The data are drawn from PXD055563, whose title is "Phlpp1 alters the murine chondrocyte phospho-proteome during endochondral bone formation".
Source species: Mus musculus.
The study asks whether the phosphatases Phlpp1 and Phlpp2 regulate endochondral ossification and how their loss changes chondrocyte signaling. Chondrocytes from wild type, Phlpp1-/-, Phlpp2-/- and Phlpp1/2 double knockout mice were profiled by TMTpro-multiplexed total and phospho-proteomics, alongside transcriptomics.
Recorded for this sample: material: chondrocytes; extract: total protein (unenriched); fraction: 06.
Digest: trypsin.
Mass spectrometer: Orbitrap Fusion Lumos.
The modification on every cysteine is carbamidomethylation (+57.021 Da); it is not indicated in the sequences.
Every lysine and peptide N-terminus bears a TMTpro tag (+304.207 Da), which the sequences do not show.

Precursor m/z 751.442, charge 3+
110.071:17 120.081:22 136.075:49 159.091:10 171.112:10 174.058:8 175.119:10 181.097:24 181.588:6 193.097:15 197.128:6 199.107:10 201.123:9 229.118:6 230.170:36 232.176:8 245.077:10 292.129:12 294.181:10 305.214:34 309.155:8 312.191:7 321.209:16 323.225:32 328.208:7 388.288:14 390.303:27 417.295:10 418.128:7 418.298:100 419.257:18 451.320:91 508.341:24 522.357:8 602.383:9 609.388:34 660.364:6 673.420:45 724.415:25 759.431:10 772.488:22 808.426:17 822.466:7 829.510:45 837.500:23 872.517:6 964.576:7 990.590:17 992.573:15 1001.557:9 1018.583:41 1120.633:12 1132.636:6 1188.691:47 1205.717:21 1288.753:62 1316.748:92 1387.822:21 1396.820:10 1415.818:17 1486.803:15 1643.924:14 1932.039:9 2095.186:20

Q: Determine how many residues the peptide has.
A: Residue count: 15.

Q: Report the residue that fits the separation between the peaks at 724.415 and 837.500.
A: gap=113.085; residue=leucine or isoleucine (L/I); residue mass=113.084

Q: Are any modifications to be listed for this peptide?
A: No reportable modification.

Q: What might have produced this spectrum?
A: SREVLELGQVLDTGK
P(correct): 99%
Other possibilities: nothing close

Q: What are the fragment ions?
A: 305.214 (cleaved tag), 419.257 (y5++), 451.320 (y1), 508.341 (y2), 609.388 (y3), 660.364 (b3-NH3), 724.415 (y4), 759.431 (b4-NH3), 822.466 (b12++), 837.500 (y5), 872.517 (b5-NH3), 990.590 (a6), 1001.557 (b6-NH3), 1018.583 (b6), 1188.691 (b8), 1288.753 (a9), 1316.748 (b9), 1387.822 (a10), 1415.818 (b10), 1643.924 (b12)